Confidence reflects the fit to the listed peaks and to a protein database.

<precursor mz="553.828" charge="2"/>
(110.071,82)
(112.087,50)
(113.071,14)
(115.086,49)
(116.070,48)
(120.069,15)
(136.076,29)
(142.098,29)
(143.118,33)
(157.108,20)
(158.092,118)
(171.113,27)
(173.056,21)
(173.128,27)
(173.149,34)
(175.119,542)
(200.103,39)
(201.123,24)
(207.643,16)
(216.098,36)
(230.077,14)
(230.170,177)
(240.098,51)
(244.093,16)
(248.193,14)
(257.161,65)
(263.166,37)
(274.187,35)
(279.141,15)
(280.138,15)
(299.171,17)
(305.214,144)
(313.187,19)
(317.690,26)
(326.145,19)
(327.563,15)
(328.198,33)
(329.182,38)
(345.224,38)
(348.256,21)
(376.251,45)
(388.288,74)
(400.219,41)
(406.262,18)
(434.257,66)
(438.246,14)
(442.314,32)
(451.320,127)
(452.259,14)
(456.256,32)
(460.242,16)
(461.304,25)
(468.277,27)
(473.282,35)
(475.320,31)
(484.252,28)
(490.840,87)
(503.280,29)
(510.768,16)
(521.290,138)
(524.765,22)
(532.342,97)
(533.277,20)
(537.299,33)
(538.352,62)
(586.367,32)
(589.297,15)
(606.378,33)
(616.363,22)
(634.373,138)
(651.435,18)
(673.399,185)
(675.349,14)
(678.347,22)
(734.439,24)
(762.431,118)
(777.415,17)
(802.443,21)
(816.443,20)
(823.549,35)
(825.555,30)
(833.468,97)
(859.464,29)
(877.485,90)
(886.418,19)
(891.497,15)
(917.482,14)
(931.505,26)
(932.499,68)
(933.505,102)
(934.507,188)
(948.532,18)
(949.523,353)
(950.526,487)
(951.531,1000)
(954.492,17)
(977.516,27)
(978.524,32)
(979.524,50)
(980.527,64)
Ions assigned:
| m/z | ion |
|---|---|
| 175.119 | y1 |
| 673.399 | y6 |
| 305.214 | intact tag |
| 634.373 | b3 |
| 521.290 | b2 |
| 762.431 | b4 |
| 158.092 | y1-NH3 |
| 833.468 | b5 |
| 434.257 | b1 |
| 257.161 | y2-NH3 |
| 112.087 | R-NH3 immonium |
| 400.219 | int. SIQA |
| 345.224 | y3 |
| 329.182 | int. SIQ |
| 274.187 | y2 |
| 473.282 | y4 |
| 606.378 | a3 |
| 328.198 | y3-NH3 |
| 456.256 | y4-NH3 |
| 586.367 | y5 |
| 503.280 | b2-H2O |
| 734.439 | a4 |
| 616.363 | b3-H2O |
| 157.108 | y1-H2O |
| 816.443 | b5-NH3 |
| 313.187 | int. IQA |
| 406.262 | a1 |
| 299.171 | int. QAV |
Best match: [+304.2071]-ESIQAVR
Posterior probability: 99%
PTMs: a TMTpro tag on the N-terminus | Share of listed intensity explained: 32% | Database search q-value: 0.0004 | From protein: Pre-mRNA-splicing factor ATP-dependent RNA helicase DHX16 (DHX16, O60231) | Location: 390-396 | Organism: Homo sapiens | Precursor neutral mass: 1105.641 Da | Residues whose order the peaks leave open: none

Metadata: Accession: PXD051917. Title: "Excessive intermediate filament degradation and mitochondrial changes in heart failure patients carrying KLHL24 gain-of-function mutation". Taxonomy: Homo sapiens. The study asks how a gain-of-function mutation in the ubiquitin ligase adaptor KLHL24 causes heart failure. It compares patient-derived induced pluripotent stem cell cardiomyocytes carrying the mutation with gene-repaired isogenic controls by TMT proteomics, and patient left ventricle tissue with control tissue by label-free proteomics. Cleaved with trypsin. Fragmentation by HCD; spectra measured on Orbitrap Exploris 480.